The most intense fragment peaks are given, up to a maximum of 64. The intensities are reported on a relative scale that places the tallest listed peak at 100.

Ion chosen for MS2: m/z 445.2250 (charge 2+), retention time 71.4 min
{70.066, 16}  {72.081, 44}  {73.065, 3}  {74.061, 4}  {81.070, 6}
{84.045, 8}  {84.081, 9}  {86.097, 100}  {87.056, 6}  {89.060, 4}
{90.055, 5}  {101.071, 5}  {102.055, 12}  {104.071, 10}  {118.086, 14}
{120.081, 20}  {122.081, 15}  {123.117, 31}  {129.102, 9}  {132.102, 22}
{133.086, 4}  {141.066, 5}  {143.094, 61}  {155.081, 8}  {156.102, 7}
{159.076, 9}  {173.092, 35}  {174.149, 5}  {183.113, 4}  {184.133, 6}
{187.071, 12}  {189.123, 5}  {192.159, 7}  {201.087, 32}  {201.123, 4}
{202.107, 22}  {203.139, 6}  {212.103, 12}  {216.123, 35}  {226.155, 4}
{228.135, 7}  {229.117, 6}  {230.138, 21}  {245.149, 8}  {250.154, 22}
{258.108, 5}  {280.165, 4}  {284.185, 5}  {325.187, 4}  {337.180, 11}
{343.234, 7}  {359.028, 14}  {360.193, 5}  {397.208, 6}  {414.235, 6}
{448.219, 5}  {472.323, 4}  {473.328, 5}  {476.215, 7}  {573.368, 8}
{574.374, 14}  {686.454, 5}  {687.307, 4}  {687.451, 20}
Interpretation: AEGAFPNLA
Posterior probability: 98%
Competing matches: nothing close
Modifications: none; Calculated mass: 888.4341 Da; Error: +1.5 ppm; Share of listed intensity explained: 33%; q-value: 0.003; Protein's organism: Homo sapiens; Order not fixed by the main ion series: A1-E2, A4-F5, P6-N7
Peak identities: L/I immonium 86.10, a2 173.09, b2 201.09, F immonium 120.08, P immonium 70.07, E immonium 102.06, E-H2O immonium 84.05, b5 476.22, y2 203.14, y4-NH3 397.21, y4 414.24, N immonium 87.06, b3 258.11, y1 90.06, a5 448.22, b7 687.31, int PNL 325.19

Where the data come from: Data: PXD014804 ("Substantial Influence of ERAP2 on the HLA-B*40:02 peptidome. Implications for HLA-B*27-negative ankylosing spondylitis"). The origin of the sample is Homo sapiens. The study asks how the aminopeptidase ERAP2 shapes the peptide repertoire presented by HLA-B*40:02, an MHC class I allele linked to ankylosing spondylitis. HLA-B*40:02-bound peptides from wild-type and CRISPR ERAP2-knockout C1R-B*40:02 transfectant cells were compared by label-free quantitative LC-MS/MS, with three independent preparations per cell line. Recorded for this sample: strain: HMy2.C1R transfected with HLA-B*40:02; material: B lymphoblastoid cells; extract: HLA class I-bound peptides (W6/32 immunoaffinity, acid elution). Digestion protocol: none (no protease). Instrument: Q Exactive (fragmentation by HCD).